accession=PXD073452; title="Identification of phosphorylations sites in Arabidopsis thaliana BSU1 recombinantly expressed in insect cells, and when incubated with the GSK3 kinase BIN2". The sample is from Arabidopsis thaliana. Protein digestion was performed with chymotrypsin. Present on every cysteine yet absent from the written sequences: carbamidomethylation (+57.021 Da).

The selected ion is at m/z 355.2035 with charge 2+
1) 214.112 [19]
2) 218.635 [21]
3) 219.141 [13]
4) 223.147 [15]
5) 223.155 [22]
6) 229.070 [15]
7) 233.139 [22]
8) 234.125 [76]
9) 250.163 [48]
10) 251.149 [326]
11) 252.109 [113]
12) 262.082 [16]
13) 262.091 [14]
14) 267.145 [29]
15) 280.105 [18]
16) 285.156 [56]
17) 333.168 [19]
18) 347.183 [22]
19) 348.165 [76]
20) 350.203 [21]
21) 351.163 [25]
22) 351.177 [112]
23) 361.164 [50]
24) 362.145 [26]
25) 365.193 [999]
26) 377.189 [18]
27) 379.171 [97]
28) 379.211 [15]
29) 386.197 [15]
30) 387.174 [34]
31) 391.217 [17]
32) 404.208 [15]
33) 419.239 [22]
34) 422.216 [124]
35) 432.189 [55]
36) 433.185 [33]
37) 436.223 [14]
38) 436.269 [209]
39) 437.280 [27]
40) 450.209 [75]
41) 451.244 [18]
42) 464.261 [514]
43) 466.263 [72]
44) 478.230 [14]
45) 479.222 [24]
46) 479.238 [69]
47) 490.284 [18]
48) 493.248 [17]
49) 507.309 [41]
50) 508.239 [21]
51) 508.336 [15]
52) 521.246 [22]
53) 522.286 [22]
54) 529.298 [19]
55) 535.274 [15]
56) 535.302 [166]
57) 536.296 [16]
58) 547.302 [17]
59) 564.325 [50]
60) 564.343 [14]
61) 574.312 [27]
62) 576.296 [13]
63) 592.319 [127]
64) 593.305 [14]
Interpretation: IHNVAGV
Posterior probability: 0.95
Modifications: none; Intensity explained: 69%; Backbone bonds with an ion: 5 of 6; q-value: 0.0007; Neutral mass: 708.392 Da; Peptide ends: one end was not made by the enzyme; Residues the ladder does not order: I1-H2
Peak identities: 251.149 (b2), 365.193 (b3), 464.261 (b4), 535.302 (b5), 592.319 (b6), 233.139 (b2-H2O), 347.183 (b3-H2O), 348.165 (b3-NH3), 574.312 (b6-H2O), 223.155 (a2), 436.269 (a4), 564.325 (a6), 252.109 (internal HN), 285.156 (internal NVA), 351.177 (internal HNV), 422.216 (internal HNVA)